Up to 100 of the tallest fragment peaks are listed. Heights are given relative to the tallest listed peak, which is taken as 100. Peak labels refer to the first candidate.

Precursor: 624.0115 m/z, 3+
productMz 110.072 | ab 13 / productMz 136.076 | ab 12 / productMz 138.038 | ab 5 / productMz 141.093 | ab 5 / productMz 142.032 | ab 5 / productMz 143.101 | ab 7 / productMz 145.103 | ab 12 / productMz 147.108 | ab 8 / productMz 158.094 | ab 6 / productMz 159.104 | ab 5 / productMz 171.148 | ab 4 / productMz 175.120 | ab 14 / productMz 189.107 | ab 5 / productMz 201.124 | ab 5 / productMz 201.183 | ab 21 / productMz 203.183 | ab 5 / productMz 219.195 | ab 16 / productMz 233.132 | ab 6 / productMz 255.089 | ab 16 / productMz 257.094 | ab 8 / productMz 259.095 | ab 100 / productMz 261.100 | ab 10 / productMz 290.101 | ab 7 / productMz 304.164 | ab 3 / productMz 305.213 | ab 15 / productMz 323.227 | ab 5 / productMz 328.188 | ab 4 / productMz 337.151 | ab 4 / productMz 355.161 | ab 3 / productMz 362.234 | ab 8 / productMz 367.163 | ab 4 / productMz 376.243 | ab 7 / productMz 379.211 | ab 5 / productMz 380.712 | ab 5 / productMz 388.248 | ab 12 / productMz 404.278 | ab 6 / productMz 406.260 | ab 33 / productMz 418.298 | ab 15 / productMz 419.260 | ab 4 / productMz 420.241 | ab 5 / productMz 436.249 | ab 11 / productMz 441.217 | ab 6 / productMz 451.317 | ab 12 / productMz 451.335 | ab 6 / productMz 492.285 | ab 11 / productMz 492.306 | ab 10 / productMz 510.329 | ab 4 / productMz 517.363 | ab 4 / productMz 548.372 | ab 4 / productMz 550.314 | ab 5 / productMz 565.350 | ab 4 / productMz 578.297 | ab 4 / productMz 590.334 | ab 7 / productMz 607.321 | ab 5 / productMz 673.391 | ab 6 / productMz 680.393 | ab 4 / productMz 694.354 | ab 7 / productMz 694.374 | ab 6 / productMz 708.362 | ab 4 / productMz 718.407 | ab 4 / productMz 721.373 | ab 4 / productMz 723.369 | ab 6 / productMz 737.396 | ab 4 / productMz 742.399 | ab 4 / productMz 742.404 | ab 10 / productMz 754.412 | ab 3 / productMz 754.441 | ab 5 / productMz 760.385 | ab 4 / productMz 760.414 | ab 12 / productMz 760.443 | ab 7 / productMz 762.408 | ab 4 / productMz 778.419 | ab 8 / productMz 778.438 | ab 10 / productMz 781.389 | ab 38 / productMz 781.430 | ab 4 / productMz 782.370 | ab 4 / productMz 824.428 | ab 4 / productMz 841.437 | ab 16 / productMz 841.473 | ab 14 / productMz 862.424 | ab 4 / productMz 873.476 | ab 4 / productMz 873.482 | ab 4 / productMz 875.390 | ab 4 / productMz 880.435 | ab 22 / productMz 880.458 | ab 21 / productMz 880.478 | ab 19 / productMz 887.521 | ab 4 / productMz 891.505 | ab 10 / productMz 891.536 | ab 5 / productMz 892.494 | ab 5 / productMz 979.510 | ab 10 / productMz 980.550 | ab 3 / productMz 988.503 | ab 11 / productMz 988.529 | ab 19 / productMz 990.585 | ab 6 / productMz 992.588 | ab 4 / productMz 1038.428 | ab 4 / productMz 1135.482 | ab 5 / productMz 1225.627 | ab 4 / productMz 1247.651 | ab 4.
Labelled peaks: {"175.120": "y1 +R", "379.211": "y3 +FG", "492.285": "y4 +I", "607.321": "y5 +D", "304.164": "y5(2+)", "694.354": "y6 +S", "781.389": "y7 +S", "880.458": "y8 +V", "979.510": "y9 +V", "406.260": "b1 +[iTRAQ8plex]-T", "590.334": "b3 +PS", "778.419": "b5 +TS", "891.505": "b6 +L", "990.585": "b7 +V", "158.094": "y1-NH3", "673.391": "b4-H2O", "760.414": "b5-H2O", "873.482": "b6-H2O", "290.101": "int SSD", "305.213": "tag ion"}
Likeliest peptide: [iTRAQ8plex]-TPSTSLVVSSDIFGR (very high, 99%)
Modifications: an iTRAQ 8-plex tag on the N-terminus
Formula: C75[13C]7H136N21[15N]O27
Calculated mass: 1869.0150 Da
Mass error: -1.3 ppm
Bond coverage: 11 of 14
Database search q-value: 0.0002
Order not shown by the fragments: P2-S3, T4-S5, F13-G14

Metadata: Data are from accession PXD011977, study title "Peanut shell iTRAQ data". Organism of origin: Arachis hypogaea. Sample conditions: run type: fraction series; material: shell; extract: high-pH reversed-phase peptide fraction; itraq channels: mixed treatment conditions. The proteins had been digested by trypsin. What were the spectra measured on? TripleTOF 5600.